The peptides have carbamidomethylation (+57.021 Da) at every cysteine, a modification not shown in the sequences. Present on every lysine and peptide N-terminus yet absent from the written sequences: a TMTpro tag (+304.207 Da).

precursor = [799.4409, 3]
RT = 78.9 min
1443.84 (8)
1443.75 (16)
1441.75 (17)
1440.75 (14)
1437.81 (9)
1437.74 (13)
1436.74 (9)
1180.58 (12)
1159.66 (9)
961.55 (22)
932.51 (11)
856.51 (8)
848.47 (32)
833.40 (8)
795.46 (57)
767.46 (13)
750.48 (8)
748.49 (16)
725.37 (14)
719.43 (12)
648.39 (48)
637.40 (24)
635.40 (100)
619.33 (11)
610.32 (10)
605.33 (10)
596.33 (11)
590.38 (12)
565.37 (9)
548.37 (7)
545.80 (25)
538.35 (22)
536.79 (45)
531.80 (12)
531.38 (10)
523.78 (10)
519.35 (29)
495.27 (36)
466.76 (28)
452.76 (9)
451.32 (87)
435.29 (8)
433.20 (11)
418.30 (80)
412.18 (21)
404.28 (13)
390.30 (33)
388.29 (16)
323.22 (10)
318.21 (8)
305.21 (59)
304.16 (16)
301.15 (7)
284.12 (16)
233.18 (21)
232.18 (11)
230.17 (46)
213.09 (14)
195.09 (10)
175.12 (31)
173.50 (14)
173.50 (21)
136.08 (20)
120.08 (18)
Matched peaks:
| m/z | ion |
|---|---|
| 451.32 | y1 |
| 538.35 | y2 |
| 635.40 | y3 |
| 318.21 | y3++ |
| 748.49 | y4 |
| 1159.66 | y8 |
| 418.30 | b1 |
| 519.35 | b2 |
| 648.39 | b3 |
| 795.46 | b4 |
| 932.51 | b5 |
| 466.76 | b5++ |
| 495.27 | b6++ |
| 545.80 | b7++ |
| 619.33 | b8++ |
| 725.37 | b10++ |
| 536.79 | b7-H2O++ |
| 610.32 | b8-H2O++ |
| 390.30 | a1 |
| 767.46 | a4 |
| 195.09 | internal-HG |
| 213.09 | internal-PD |
| 284.12 | internal-PDA |
| 412.18 | internal-PDAQ |
| 120.08 | imm. F |
| 305.21 | tag ion |
Top candidate: LTEFHGTFPDAQLPSK
Estimated confidence: 99%
PTMs: only the fixed ones | Formula: C98[13C]14H172N22[15N]4O31 | Theoretical neutral mass: 2395.3033 Da | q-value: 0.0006 | Observed mass: 2395.301 Da | Order not fixed by the main ion series: P9-D10, A11-Q12

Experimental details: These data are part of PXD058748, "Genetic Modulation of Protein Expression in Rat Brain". The sample was prepared from Rattus norvegicus. Sample conditions: material: whole brain. Enzymatic digestion was performed using trypsin. Instrument: Orbitrap Fusion, HCD.